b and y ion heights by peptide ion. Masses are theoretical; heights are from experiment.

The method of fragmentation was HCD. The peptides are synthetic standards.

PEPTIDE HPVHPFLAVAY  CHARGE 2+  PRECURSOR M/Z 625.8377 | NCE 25
182.081 = 140 y1
235.119 = 10 b2
253.118 = 160 y2
352.187 = 20 y3
358.187 = 50 b6++
414.729 = 230 b7++
450.248 = 999 b8++
471.246 = 60 b4
499.782 = 569 b9++
535.301 = 350 b10++
715.367 = 30 b6
780.429 = 20 y7
828.452 = 50 b7
899.489 = 190 b8
998.557 = 150 b9
1069.594 = 50 b10
1113.609 = 30 y10

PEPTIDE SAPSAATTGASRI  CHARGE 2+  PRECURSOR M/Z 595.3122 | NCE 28
159.076 = 20 b2
256.129 = 30 b3
375.235 = 10 y3
414.198 = 10 b5
485.235 = 20 b6
503.294 = 60 y5
516.278 = 999 y11++
551.796 = 20 y12++
604.341 = 60 y6
705.389 = 100 y7
776.426 = 90 y8
847.463 = 60 y9
934.495 = 50 y10
1031.548 = 40 y11

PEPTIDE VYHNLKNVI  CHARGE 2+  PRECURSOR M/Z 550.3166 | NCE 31
132.102 = 280 y1
231.170 = 290 y2
400.198 = 340 b3
419.251 = 999 y7++
435.235 = 839 b7++
484.769 = 340 b8++
500.782 = 230 y8++
514.241 = 330 b4
627.325 = 310 b5
700.435 = 320 y6
755.420 = 410 b6
837.494 = 569 y7
869.463 = 410 b7

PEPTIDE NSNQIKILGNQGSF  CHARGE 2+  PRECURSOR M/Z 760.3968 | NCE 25
166.086 = 470 y1
202.082 = 400 b2
253.118 = 450 y2
310.140 = 180 y3
316.125 = 140 b3
438.198 = 340 y4
444.184 = 869 b4
484.780 = 20 b9++
541.801 = 120 b10++
552.241 = 130 y5
557.268 = 779 b5
602.838 = 20 y11++
605.831 = 470 b11++
609.263 = 619 y6
634.341 = 500 b12++
659.859 = 90 y12++
677.857 = 290 b13++
685.363 = 120 b6
703.375 = 40 y13++
722.347 = 370 y7
798.447 = 689 b7
835.431 = 150 y8
911.531 = 999 b8
963.526 = 599 y9
968.552 = 180 b9
1076.610 = 250 y10
1082.595 = 240 b10
1204.668 = 110 y11
1210.654 = 160 b11
1267.675 = 90 b12
1318.711 = 60 y12
1354.707 = 20 b13

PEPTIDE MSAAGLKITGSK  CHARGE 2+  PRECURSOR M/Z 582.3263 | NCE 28
147.113 = 341 y1
219.080 = 247 b2
234.145 = 71 y2
290.117 = 294 b3
291.166 = 118 y3
361.154 = 129 b4
392.214 = 200 y4
402.253 = 35 y8++
418.175 = 47 b5
437.771 = 282 y9++
473.290 = 846 y10++
505.298 = 176 y5
516.806 = 999 y11++
531.260 = 141 b6
633.393 = 294 y6
659.354 = 24 b7
746.477 = 165 y7
772.439 = 82 b8
803.499 = 635 y8
873.486 = 71 b9
874.536 = 435 y9
945.573 = 447 y10
1017.540 = 106 b11
1032.605 = 411 y11

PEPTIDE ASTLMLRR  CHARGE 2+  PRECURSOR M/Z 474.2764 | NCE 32
159.076 = 186 b2
175.119 = 999 y1
260.124 = 102 b3
288.176 = 68 y4++
331.220 = 51 y2
344.718 = 186 y5++
373.208 = 102 b4
395.242 = 288 y6++
438.758 = 356 y7++
444.304 = 102 y3
504.249 = 51 b5
575.345 = 254 y4
688.429 = 119 y5
773.434 = 339 b7
789.476 = 135 y6
876.508 = 34 y7

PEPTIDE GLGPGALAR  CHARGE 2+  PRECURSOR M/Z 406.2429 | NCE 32
171.113 = 180 b2
175.119 = 230 y1
228.134 = 50 b3
246.156 = 70 y2
292.679 = 549 y6++
321.190 = 70 y7++
359.240 = 180 y3
430.277 = 170 y4
487.299 = 999 y5
584.352 = 320 y6
641.373 = 729 y7

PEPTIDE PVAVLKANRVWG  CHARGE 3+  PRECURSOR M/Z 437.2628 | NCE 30
197.128 = 300 b2
262.119 = 120 y2
268.166 = 290 b3
367.234 = 240 b4
415.735 = 320 y7++
472.277 = 340 y8++
475.301 = 60 b9++
480.318 = 50 b5
517.288 = 50 y4
521.811 = 160 y9++
557.330 = 789 y10++
606.864 = 430 y11++
631.331 = 300 y5
702.368 = 999 y6
830.463 = 460 y7
943.547 = 250 y8
1042.616 = 30 y9

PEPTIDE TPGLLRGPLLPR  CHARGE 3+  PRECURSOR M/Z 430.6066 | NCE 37
175.119 = 70 y1
199.108 = 20 b2
272.172 = 80 y2
385.256 = 40 y3
404.761 = 20 y7++
461.303 = 100 y8++
498.340 = 30 y4
517.845 = 130 y9++
546.356 = 999 y10++
594.882 = 200 y11++
595.393 = 190 y5
652.414 = 150 y6
905.557 = 20 b9

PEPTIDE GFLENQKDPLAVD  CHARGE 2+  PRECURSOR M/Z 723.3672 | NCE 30
134.045 = 230 y1
205.097 = 280 b2
233.113 = 999 y2
304.150 = 110 y3
318.181 = 270 b3
447.224 = 120 b4
466.727 = 180 b8++
514.287 = 120 y5
515.254 = 420 b9++
561.267 = 120 b5
571.796 = 220 b10++
607.314 = 340 b11++
689.325 = 120 b6
694.856 = 90 y12++
757.409 = 200 y7
817.420 = 100 b7
932.447 = 699 b8
999.511 = 180 y9
1029.500 = 110 b9
1128.553 = 90 y10
1142.584 = 390 b10
1213.621 = 829 b11

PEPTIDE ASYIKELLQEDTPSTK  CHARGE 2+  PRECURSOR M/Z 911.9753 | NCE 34
147.113 = 124 y1
159.076 = 31 b2
248.160 = 206 y2
322.140 = 433 b3
335.193 = 134 y3
432.245 = 999 y4
435.224 = 185 b4
533.293 = 484 y5
563.319 = 51 b5
648.320 = 155 y6
692.361 = 299 b6
694.867 = 185 y12++
751.409 = 51 y13++
805.445 = 175 b7
832.941 = 31 y14++
876.457 = 31 y15++
905.421 = 227 y8
918.529 = 93 b8
1018.505 = 309 y9
1046.588 = 41 b9
1131.589 = 288 y10
1175.631 = 21 b10
1260.632 = 371 y11
1290.658 = 41 b11
1388.727 = 350 y12
1501.811 = 41 y13

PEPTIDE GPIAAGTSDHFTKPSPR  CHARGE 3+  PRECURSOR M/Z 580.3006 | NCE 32
155.081 = 430 b2
175.119 = 10 y1
268.166 = 160 b3
272.172 = 20 y2
339.203 = 100 b4
410.240 = 40 b5
456.257 = 240 y4
485.267 = 150 y8++
542.780 = 30 y9++
584.352 = 70 y5
586.296 = 70 y10++
636.820 = 90 y11++
665.331 = 509 y12++
685.399 = 140 y6
700.849 = 689 y13++
736.368 = 999 y14++
792.910 = 240 y15++
832.468 = 110 y7
969.526 = 60 y8
1084.553 = 10 y9
1171.585 = 30 y10